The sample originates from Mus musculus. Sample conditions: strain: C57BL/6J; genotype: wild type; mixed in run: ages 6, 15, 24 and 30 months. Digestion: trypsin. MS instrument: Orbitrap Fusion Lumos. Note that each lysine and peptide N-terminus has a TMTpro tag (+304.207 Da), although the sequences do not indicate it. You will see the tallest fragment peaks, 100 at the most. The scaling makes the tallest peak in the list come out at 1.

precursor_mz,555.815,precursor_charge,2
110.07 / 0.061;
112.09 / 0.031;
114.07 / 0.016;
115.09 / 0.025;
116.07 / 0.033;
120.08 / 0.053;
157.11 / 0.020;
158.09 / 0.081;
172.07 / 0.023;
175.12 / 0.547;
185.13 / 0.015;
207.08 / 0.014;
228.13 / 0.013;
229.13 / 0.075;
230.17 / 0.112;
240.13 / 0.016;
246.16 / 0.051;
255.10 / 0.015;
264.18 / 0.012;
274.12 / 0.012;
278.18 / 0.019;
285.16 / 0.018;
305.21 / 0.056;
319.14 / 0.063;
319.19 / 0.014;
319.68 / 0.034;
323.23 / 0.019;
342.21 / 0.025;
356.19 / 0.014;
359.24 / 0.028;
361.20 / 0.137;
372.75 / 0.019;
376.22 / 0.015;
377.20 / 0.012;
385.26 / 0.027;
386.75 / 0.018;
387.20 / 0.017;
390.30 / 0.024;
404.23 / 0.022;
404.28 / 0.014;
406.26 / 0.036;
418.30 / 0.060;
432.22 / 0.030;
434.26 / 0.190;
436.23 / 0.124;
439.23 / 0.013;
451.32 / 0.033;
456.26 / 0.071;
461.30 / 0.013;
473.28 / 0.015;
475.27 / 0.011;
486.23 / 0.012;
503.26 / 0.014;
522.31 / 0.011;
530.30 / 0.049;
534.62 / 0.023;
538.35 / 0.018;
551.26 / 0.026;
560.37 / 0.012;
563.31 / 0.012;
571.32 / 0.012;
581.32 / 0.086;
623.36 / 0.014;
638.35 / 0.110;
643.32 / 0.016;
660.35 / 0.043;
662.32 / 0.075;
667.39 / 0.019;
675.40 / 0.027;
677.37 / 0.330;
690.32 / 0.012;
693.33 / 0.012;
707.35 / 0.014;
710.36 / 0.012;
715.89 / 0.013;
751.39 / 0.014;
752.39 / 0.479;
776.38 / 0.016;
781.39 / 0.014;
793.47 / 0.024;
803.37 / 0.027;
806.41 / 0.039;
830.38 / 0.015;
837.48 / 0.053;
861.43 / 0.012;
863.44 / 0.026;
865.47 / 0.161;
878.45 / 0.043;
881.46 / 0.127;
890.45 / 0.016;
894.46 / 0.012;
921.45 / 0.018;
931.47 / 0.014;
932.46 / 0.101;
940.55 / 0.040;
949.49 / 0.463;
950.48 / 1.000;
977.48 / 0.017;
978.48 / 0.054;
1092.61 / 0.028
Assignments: 175.12 y1 | 246.16 y2 | 359.24 y3 | 473.28 y4 | 530.30 y5 | 677.37 y6 | 434.26 b1 | 581.32 b2 | 638.35 b3 | 752.39 b4 | 865.47 b5 | 157.11 y1-H2O | 158.09 y1-NH3 | 229.13 y2-NH3 | 342.21 y3-NH3 | 456.26 y4-NH3 | 660.35 y6-NH3 | 563.31 b2-H2O | 406.26 a1 | 837.48 a5 | 285.16 internal GNL | 319.14 internal FGN | 356.19 internal GNLA | 432.22 internal FGNL | 112.09 R-NH3 immonium | 120.08 F immonium | 305.21 whole tag
Putative peptide: EFGNLAR, 99%
Intensity explained: 44%
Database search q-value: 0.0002
Protein match: Cytochrome b-c1 complex subunit 8 (Uqcrq, Q9CQ69)
Residues: 4-10
Organism: Mus musculus